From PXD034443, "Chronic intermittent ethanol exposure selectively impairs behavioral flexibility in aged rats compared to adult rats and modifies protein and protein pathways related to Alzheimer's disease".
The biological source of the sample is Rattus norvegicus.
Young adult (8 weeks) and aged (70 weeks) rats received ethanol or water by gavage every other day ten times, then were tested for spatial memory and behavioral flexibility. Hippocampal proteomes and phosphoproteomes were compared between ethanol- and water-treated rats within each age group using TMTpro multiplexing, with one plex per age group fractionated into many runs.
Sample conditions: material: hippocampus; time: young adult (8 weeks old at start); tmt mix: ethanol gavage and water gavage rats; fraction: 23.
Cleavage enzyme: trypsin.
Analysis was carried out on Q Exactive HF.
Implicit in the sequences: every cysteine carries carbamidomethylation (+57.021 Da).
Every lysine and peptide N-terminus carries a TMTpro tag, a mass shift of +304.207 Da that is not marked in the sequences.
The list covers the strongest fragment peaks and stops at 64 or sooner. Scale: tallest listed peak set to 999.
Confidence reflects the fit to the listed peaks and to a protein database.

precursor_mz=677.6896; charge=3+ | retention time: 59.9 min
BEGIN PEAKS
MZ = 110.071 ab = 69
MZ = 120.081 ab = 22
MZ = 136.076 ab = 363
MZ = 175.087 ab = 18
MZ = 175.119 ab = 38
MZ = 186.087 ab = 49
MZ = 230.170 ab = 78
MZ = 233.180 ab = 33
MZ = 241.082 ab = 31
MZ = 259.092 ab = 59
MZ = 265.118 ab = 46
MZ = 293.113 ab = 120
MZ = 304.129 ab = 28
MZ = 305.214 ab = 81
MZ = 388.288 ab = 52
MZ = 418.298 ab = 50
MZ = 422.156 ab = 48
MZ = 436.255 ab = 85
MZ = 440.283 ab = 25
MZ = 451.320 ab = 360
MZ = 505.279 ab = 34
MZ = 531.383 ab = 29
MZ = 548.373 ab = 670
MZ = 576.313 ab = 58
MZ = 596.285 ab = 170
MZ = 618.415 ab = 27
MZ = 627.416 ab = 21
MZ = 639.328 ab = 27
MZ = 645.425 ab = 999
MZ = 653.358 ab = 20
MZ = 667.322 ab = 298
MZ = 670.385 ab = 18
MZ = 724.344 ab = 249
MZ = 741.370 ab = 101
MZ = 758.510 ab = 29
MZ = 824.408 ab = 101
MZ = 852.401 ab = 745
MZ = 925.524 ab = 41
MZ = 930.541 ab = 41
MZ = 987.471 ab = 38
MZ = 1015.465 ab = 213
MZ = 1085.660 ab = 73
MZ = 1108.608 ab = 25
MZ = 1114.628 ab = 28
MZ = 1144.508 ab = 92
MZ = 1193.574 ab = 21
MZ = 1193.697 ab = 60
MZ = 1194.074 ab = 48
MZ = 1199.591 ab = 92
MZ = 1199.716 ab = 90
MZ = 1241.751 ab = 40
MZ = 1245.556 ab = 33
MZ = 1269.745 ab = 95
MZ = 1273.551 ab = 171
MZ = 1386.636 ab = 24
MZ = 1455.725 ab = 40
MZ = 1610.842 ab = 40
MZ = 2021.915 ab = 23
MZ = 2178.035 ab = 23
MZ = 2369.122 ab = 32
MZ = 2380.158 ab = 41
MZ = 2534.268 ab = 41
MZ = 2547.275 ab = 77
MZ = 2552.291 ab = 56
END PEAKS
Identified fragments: [(451.320, "y(1)"), (548.373, "y(2)"), (645.425, "y(3)"), (758.510, "y(4)"), (436.255, "b(1)"), (596.285, "b(2)"), (667.322, "b(3)"), (724.344, "b(4)"), (852.401, "b(5)"), (1015.465, "b(6)"), (1144.508, "b(7)"), (1273.551, "b(8)"), (1386.636, "b(9)"), (627.416, "y(3)-H2O"), (639.328, "a(3)"), (824.408, "a(5)"), (987.471, "a(6)"), (1245.556, "a(8)"), (186.087, "internal GQ"), (241.082, "internal EE-H2O"), (259.092, "internal EE"), (265.118, "internal YE-CO"), (293.113, "internal YE"), (422.156, "internal YEE"), (136.076, "Y immonium"), (305.214, "whole tag")]
Best candidate: MCAGQYEELPPK
Certainty: high, 99%
Molecular formula: C77[13C]14H145N17[15N]4O26S2
Calculated mass: 2030.0462 Da
Mass error: +0.4 ppm
Intensity explained: 75%
Cleavages seen: 11 of 11
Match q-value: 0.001
Species: Rattus norvegicus
Peptide ends: one end was not made by the enzyme
Residues the ladder does not order: none